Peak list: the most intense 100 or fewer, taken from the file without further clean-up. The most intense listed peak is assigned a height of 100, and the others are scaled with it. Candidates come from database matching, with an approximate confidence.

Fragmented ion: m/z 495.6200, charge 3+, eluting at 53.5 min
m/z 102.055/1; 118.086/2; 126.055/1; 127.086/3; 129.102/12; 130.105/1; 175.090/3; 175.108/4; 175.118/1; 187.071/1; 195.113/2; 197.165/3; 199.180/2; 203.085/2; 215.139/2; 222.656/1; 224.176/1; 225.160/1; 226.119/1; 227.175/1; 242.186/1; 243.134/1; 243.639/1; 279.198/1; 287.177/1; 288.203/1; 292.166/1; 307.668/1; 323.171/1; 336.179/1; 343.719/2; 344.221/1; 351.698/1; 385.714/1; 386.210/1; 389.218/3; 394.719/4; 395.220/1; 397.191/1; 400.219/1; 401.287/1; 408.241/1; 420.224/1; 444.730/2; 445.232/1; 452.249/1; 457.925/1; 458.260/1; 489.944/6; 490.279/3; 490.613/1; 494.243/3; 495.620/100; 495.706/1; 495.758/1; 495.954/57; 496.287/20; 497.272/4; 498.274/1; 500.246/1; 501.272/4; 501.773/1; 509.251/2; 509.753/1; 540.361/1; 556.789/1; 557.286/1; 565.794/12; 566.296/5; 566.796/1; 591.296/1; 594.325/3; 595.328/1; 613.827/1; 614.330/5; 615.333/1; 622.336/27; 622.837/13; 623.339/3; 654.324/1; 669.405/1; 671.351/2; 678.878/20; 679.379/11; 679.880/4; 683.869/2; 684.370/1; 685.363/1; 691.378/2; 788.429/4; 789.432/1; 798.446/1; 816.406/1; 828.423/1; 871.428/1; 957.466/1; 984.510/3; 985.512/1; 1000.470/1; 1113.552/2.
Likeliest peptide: KLLEGEEERLRL - secure
Calculated mass: 1483.8358 Da
Precursor error: +1.6 ppm
Explained intensity: 76%
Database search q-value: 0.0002
Protein's organism: Homo sapiens
Precursor neutral mass: 1483.838 Da
Peak annotations:
288.203 → y2 +RL
401.287 → y3 +L
279.198 → y4++ +R
343.719 → y5++ +E
408.241 → y6++ +E
501.272 → y8++ +GE
565.794 → y9++ +E
622.336 → y10++ +L
678.878 → y11++ +L
242.186 → b2 +KL
540.361 → y4-NH3
669.405 → y5-NH3
798.446 → y6-NH3
984.510 → y8-NH3
1113.552 → y9-NH3
556.789 → y9-H2O++
613.827 → y10-NH3++
224.176 → b2-H2O
225.160 → b2-NH3
489.944 → prec-NH3+++
495.620 → prec+++
187.071 → int(EG)
199.180 → int(LL-CO)
215.139 → int(LE-CO)
227.175 → int(LL)
243.134 → int(LE)
102.055 → E immonium
344.221 → y5++ iso1
490.279 → prec-NH3+++ iso1
490.613 → prec-NH3+++ iso2
495.954 → prec+++ iso1
496.287 → prec+++ iso2
501.773 → y8++ iso1
557.286 → y9-H2O++ iso1
566.296 → y9++ iso1
566.796 → y9++ iso2
622.837 → y10++ iso1
623.339 → y10++ iso2
679.379 → y11++ iso1
679.880 → y11++ iso2
985.512 → y8-NH3 iso1
Further peaks fit a co-eluting peptide: AMPPPPPQGV (2+, m/z 495.76): y1 118.086, y2 175.108, b2 203.085, b4 397.191, y4 400.219, b5 494.243, y5 497.272, b6 591.296, y6 594.325, y7 691.378, y8 788.429, b8 816.406

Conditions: The biological material was derived from Homo sapiens. Experimental condition: run type: fraction series; strain: SK-N-MC expressing HLA-A*02:01; material: cells; health: Ewing sarcoma; treatment: interferon gamma; dose: 100 IU/mL; time: 24 h; extract: HLA class I peptides (bb7.2 immunoprecipitation); fraction: 2. The peptides under study were measured in the absence of a protease digestion step. The spectra come from Orbitrap Fusion, and fragmentation was by HCD.